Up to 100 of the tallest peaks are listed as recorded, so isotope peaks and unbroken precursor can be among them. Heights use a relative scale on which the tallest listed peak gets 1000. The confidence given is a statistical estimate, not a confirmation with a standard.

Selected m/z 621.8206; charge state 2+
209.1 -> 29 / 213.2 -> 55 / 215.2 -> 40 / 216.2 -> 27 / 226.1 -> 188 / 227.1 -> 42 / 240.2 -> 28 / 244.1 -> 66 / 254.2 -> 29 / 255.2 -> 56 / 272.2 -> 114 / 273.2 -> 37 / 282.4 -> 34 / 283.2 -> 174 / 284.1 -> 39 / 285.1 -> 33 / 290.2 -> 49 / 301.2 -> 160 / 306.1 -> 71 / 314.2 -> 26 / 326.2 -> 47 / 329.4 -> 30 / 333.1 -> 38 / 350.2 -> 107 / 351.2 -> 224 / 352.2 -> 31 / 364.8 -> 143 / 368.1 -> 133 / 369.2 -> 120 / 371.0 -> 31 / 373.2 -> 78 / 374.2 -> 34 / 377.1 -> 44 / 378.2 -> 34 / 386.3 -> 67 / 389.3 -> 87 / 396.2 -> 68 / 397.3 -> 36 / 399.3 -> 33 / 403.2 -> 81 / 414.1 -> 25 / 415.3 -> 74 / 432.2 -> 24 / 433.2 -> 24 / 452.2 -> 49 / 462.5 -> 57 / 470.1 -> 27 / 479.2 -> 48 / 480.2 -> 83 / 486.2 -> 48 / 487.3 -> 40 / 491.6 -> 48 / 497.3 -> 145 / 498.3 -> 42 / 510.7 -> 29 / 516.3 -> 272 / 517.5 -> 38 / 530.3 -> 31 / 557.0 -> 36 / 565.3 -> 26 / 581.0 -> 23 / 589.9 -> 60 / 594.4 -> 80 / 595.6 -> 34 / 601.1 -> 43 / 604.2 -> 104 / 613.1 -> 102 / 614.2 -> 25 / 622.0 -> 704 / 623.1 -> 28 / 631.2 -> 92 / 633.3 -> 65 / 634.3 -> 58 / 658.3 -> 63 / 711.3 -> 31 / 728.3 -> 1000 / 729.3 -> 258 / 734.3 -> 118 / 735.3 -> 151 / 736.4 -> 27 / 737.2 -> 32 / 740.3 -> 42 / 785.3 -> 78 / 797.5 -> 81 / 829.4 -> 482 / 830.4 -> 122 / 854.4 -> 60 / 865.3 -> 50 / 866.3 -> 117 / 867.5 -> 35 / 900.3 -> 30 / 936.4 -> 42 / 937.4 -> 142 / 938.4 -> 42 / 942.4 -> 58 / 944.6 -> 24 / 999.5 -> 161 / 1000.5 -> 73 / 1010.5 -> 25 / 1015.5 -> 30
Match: ENGLTPDIIDR (confident, 99%)
PTMs: none | Chemical formula: C52H87N15O20 | Theoretical neutral mass: 1241.6252 Da | Explained intensity: 42% | Bonds covered: 8 of 10 | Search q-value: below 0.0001 | Protein match: Gamma-glutamyl phosphate reductase (proA, P39821) | Location: 57-67 | Species: Bacillus subtilis | Measured neutral mass: 1241.627 Da | Order not shown by the fragments: E1-N2, D10-R11
Assigned peaks: b(2)-H2O = 226.1 | b(3)-H2O = 283.2 | y(2) = 290.2 | b(3) = 301.2 | y(6)^2+ = 364.8 | b(4)-H2O = 396.2 | y(3) = 403.2 | b(4) = 414.1 | b(5)-H2O = 497.3 | y(4) = 516.3 | y(4) 13C = 517.5 | y(5) = 631.2 | y(6)-NH3 = 711.3 | y(6) = 728.3 | y(6) 13C = 729.3 | y(7) = 829.4 | y(7) 13C = 830.4 | b(9)-NH3 = 936.4 | y(8) = 942.4 | y(9) = 999.5 | y(9) 13C = 1000.5

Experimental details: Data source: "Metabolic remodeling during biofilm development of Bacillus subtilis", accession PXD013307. Organism(s): Bacillus subtilis subsp. subtilis NCIB 3610 = ATCC 6051 = DSM 10. Recorded for this sample: strain: NCIB 3610; material: pellicle biofilm cells; time: 32 h. Digestion: trypsin. Note that fragmentation was by HCD. MS2 resolution: low (0.5 m/z tolerance).